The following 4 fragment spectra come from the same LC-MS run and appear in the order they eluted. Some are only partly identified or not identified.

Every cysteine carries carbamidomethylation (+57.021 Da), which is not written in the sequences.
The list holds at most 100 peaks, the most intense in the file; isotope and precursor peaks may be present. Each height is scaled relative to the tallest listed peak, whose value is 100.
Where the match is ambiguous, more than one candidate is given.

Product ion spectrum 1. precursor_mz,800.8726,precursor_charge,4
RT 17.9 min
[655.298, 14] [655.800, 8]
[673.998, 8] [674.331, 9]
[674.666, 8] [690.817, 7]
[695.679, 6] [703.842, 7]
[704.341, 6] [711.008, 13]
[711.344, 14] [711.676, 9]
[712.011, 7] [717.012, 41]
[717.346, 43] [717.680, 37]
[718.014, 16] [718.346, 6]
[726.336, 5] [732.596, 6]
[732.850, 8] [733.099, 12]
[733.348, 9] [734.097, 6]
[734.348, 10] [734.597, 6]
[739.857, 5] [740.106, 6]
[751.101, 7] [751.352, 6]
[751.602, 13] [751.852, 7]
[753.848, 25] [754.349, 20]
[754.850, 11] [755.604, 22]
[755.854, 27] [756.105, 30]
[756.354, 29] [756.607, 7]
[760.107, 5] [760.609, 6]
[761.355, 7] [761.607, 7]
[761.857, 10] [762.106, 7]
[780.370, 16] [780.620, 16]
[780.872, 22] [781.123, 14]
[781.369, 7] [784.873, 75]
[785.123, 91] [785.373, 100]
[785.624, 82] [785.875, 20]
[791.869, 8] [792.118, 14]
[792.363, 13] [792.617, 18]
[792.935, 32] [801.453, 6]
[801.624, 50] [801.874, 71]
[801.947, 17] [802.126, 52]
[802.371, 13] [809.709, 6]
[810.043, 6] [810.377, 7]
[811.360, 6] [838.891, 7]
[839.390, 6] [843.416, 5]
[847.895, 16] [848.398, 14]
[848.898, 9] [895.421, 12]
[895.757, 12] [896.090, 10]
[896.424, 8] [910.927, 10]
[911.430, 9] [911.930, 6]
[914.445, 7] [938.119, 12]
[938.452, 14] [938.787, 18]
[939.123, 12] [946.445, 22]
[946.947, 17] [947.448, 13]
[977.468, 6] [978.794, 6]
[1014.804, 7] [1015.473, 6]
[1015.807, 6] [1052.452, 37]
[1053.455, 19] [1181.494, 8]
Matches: {"SADDKKEYDEKAAKDKERYQKEM[+15.9949]ESY": "firm"}
Interpreted peaks:
655.298  b11^2
655.800  b11^2 isotope
673.998  y16^3
674.331  y16^3 isotope
674.666  y16^3 2nd isotope
690.817  b12^2
717.012  y17^3
717.346  y17^3 isotope
717.680  y17^3 2nd isotope
718.014  y17^3 3rd isotope
726.336  b13^2
732.596  y23^4
732.850  y23^4 isotope
733.099  y23^4 2nd isotope
733.348  y23^4 3rd isotope
753.848  y11^2
754.349  y11^2 isotope
754.850  y11^2 2nd isotope
756.354  b7-H2O
761.355  y24^4
761.607  y24^4 isotope
761.857  y24^4 2nd isotope
762.106  y24^4 3rd isotope
784.873  precursor-CH4SO^4
785.123  precursor-CH4SO^4 isotope
785.373  precursor-CH4SO^4 2nd isotope
785.624  precursor-CH4SO^4 3rd isotope
809.709  y19^3
810.043  y19^3 isotope
810.377  y19^3 2nd isotope
811.360  y12^2
838.891  b15-H2O^2
839.390  b15-H2O^2 isotope
847.895  b15^2
848.398  b15^2 isotope
848.898  b15^2 2nd isotope
895.421  y21^3
895.757  y21^3 isotope
896.090  y21^3 2nd isotope
896.424  y21^3 3rd isotope
910.927  y14^2
911.430  y14^2 isotope
911.930  y14^2 2nd isotope
914.445  y15-CH4SO^2
938.119  y22^3
938.452  y22^3 isotope
938.787  y22^3 2nd isotope
939.123  y22^3 3rd isotope
946.445  y15^2
946.947  y15^2 isotope
947.448  y15^2 2nd isotope
1014.804  y24^3
1052.452  b9
1053.455  b9 isotope
1181.494  b10

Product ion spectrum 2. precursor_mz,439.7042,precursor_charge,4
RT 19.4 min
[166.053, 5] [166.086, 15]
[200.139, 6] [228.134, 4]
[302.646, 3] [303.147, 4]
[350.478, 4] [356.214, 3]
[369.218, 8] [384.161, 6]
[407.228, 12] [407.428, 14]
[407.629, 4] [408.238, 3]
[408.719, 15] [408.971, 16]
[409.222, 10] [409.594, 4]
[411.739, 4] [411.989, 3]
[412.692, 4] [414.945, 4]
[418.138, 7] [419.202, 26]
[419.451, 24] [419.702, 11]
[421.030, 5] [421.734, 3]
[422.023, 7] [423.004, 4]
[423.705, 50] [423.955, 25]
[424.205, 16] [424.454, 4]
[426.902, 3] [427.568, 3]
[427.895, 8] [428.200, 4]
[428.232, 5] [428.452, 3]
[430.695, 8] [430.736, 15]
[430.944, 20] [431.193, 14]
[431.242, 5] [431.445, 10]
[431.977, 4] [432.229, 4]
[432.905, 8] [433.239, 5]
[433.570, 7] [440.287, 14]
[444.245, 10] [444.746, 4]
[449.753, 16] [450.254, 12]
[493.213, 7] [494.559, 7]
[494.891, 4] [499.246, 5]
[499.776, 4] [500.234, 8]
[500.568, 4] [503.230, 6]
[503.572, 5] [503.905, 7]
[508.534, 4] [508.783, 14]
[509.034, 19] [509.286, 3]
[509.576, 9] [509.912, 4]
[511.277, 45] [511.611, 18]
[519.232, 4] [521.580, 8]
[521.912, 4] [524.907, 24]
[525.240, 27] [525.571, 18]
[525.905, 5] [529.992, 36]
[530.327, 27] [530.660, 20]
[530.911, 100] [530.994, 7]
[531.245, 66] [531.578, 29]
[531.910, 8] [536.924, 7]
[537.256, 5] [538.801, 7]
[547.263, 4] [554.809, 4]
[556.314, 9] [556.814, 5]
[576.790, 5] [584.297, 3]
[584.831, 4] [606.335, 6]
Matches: {"M[+15.9949]NDNVHHANTGRNLF": "fair"}
Interpreted peaks:
166.086  y1
350.478  b9^3
384.161  b10^3
423.705  precursor-CH4SO^4
423.955  precursor-CH4SO^4 isotope
424.205  precursor-CH4SO^4 2nd isotope
424.454  precursor-CH4SO^4 3rd isotope
493.213  b13^3
530.911  b14^3
531.245  b14^3 isotope
531.578  b14^3 2nd isotope
531.910  b14^3 3rd isotope
536.924  y14^3
537.256  y14^3 isotope
606.335  y5

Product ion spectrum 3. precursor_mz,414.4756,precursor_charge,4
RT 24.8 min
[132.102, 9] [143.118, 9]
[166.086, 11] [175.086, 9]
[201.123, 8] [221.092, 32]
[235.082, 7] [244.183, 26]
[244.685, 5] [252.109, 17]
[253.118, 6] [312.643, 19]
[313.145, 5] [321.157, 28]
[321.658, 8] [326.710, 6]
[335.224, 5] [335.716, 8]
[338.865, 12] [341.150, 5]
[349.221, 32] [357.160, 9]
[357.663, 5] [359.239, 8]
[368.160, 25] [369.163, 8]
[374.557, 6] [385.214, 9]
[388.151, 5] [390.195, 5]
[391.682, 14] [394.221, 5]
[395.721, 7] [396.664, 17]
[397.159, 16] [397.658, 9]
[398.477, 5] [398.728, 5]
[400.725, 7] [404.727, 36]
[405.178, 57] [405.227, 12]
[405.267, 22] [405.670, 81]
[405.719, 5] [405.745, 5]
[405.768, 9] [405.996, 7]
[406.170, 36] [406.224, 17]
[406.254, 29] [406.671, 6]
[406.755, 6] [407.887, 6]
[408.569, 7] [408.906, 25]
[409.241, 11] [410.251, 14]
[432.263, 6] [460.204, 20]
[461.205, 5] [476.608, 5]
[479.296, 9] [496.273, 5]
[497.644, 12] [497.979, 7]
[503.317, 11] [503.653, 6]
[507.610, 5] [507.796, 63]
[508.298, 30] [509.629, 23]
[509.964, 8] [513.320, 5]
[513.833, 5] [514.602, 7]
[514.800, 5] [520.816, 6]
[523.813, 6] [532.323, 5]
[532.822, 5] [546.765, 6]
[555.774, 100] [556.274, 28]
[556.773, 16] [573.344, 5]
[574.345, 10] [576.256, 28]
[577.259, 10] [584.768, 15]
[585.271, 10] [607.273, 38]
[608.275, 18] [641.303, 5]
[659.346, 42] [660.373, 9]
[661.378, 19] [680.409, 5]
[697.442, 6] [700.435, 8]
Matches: no confident match

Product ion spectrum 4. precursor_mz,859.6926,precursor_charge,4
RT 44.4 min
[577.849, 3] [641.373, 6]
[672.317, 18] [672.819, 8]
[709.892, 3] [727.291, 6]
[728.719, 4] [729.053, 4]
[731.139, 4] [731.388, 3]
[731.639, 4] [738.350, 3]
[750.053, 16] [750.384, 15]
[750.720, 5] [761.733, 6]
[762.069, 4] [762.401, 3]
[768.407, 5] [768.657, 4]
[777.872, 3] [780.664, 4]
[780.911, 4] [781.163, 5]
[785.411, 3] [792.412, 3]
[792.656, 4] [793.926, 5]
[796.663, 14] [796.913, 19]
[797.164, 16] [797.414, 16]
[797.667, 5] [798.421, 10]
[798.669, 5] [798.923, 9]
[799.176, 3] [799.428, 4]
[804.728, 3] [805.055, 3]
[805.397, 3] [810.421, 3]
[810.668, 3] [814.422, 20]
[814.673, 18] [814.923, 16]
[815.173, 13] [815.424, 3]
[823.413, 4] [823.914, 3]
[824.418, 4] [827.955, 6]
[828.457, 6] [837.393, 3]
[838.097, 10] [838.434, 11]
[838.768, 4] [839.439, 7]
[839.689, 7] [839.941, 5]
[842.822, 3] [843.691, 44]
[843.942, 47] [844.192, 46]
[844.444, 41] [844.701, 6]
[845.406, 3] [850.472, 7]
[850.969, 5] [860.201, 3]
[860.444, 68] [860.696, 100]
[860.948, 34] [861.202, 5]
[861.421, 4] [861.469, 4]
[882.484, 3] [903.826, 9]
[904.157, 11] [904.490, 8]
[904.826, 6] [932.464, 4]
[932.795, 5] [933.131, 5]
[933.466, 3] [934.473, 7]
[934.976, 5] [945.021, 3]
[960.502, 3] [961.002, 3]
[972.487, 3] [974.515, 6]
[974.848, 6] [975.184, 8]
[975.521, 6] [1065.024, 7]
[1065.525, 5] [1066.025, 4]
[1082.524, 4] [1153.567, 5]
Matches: {"KIQRDM[+15.9949]AERGHSLESIKSSIAARKPDFDAY": "good"}
Interpreted peaks:
641.373  b5
727.291  y6
761.733  b20^3
762.069  b20^3 isotope
762.401  b20^3 2nd isotope
785.411  b21^3
843.691  precursor-CH4SO^4
843.942  precursor-CH4SO^4 isotope
844.192  precursor-CH4SO^4 2nd isotope
844.444  precursor-CH4SO^4 3rd isotope
903.826  b24^3
904.157  b24^3 isotope
904.490  b24^3 2nd isotope
904.826  b24^3 3rd isotope
932.464  y25^3
932.795  y25^3 isotope
933.131  y25^3 2nd isotope
933.466  y25^3 3rd isotope
934.473  b16^2
934.976  b16^2 isotope
974.515  b26^3
974.848  b26^3 isotope
975.184  b26^3 2nd isotope
975.521  b26^3 3rd isotope
1082.524  y9
1153.567  y10

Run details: organism=Chlamydomonas reinhardtii. Co-fractionation and crosslinking mass spectrometry to discover conserved protein complexes in Chlamydomonas reinhardtii. A native cell extract was separated by size exclusion chromatography. Each fraction was crosslinked with DSSO and digested with trypsin or chymotrypsin, and each digest was run twice. Conditions of this sample: run type: fraction series; strain: UTEX 90; material: whole-cell native extract; treatment: DSSO crosslinking (0.5 mM, 1 hour); extract: size exclusion chromatography fraction of native extract; fraction: SEC fraction 19. The peptides come from proteins digested with chymotrypsin. Peptides were fragmented with CID and the spectra were recorded on Orbitrap Fusion Lumos.